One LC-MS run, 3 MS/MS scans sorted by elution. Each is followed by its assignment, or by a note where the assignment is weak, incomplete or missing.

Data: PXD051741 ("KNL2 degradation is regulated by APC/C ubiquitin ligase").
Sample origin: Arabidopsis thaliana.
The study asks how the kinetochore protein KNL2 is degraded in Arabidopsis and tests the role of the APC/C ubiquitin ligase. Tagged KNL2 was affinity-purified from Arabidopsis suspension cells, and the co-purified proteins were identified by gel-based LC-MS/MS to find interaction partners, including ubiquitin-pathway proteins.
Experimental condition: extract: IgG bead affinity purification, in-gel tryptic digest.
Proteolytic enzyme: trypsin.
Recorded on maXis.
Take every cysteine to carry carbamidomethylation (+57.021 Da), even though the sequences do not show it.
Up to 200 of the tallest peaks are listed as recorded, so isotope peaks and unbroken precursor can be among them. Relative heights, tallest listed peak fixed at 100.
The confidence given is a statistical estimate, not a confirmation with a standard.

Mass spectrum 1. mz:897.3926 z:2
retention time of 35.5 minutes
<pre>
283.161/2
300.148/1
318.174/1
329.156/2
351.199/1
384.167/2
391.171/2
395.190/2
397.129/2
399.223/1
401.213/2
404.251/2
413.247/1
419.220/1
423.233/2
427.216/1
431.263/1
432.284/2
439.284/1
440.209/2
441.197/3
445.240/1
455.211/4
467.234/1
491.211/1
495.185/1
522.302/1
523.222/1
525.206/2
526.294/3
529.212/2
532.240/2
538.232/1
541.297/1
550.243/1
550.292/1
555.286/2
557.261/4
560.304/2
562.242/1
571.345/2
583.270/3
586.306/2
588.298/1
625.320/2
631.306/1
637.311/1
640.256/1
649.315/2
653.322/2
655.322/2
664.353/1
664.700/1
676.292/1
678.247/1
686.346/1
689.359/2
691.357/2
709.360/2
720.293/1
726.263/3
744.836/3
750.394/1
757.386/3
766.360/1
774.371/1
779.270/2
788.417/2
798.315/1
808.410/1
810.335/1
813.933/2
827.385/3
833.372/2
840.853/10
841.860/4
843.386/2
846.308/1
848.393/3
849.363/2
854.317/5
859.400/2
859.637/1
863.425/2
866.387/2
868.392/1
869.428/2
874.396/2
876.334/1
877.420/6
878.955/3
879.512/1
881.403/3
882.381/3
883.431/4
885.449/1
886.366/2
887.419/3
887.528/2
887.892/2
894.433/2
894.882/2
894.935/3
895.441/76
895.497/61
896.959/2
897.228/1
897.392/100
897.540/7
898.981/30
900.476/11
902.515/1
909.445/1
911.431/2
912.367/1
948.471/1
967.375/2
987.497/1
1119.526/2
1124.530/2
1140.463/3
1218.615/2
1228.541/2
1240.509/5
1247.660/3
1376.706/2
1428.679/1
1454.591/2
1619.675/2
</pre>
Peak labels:
- y6, 726.263
- y7 +Q, 854.317
- y11, 1240.509
- y13 +DV, 1454.591
- y15++ +PE, 840.853
- b4, 455.211
- b6 +VT, 655.322
- b8 +GD, 827.385
- b11 +IQC, 1228.541
- b15, 1619.675
- b6-H2O, 637.311
- a4, 427.216
- precursor++, 897.392
Leading candidate: IPEDVTGDIQCCSSGR 0.90
Precursor error: -0.8 ppm

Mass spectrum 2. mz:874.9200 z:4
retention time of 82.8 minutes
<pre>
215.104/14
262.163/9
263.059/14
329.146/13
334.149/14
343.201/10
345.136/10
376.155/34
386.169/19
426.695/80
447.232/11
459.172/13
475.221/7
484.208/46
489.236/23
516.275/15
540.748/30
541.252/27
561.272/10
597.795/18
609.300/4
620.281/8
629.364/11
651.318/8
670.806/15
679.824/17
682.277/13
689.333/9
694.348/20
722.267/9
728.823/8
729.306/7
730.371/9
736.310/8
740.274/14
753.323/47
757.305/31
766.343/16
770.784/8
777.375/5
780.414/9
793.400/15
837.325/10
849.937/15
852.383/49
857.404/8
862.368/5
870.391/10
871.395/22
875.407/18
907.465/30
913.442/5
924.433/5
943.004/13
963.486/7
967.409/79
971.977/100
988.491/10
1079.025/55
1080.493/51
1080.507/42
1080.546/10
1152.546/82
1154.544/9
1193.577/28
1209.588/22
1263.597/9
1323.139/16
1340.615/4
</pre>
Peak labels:
- y5, 651.318
- y6 +D, 766.343
- y13++, 793.400
- y14++ +L, 849.937
- y16++ +ED, 971.977
- y18++ +DV, 1079.025
- y19++ +M[Oxidation], 1152.546
- y22++ +DLL, 1323.139
- b6, 682.277
- b8 +AV, 852.383
- b8++, 426.695
- b9 +D, 967.409
- b9++, 484.208
- b10 +L, 1080.493
- b10++, 540.748
- b11 +L, 1193.577
- b12 +M[Oxidation], 1340.615
- b12++, 670.806
- internal VD, 215.104
- internal VDN, 329.146
- internal LM[Oxidation]D, 376.155
- internal DVED, 459.172
- internal LM[Oxidation]DV, 475.221
- internal DLLM[Oxidation], 489.236
- b10++ isotope, 541.252
Leading candidate: HNAETEAVDLLM[Oxidation]DVEDLDLLLEHVDNTNFR 0.90
Precursor error: +1.3 ppm

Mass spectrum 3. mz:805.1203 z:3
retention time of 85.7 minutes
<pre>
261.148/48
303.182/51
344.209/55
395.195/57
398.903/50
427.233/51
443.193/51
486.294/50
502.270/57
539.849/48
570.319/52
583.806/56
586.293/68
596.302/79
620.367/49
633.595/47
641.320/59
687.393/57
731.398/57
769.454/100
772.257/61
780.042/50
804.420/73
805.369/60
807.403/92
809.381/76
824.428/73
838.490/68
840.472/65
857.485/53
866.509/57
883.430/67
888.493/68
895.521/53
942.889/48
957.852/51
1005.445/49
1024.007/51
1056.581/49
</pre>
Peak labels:
- y8, 888.493
- y13++, 687.393
- b8, 769.454
- b9 +A, 840.472
Leading candidate: SALLAALEALSPGALFGLVTFSHK 0.60 / something unlisted 0.40